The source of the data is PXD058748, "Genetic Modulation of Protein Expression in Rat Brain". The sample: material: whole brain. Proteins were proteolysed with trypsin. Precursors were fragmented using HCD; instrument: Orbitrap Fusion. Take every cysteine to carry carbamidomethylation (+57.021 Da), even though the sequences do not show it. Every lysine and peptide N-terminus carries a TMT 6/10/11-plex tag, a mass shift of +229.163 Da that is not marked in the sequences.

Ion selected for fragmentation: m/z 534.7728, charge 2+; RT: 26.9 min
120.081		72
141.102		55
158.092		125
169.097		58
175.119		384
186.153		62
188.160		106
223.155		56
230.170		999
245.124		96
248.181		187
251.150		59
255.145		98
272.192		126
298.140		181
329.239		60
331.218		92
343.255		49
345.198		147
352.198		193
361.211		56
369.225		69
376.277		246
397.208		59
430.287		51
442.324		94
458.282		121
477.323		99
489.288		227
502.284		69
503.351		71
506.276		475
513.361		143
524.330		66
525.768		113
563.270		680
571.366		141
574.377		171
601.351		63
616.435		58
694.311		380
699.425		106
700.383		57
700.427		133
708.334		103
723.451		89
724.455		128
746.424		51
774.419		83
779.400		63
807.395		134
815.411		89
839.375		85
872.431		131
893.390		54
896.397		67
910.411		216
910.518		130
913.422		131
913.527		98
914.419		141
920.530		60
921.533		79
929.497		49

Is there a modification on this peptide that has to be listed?
No modifications to list.

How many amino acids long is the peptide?
The peptide is 7 residues long.

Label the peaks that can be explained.
y(1)-NH3 (158.09); y(1) (175.12); tag ion (230.17); y(2)-NH3 (245.12); b(1) (361.21); y(4) (506.28); parent-H2O²⁺ (525.77); b(3) (563.27); b(4) (694.31); y(6) (708.33); a(5) (779.40); b(5) (807.40)

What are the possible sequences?
MSDMLSR (0.98)

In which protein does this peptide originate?
DDB1- and CUL4-associated factor 6 (Dcaf6, A0A8I5ZQH9), residues 345 to 351.

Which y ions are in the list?
y1, y4 and y6.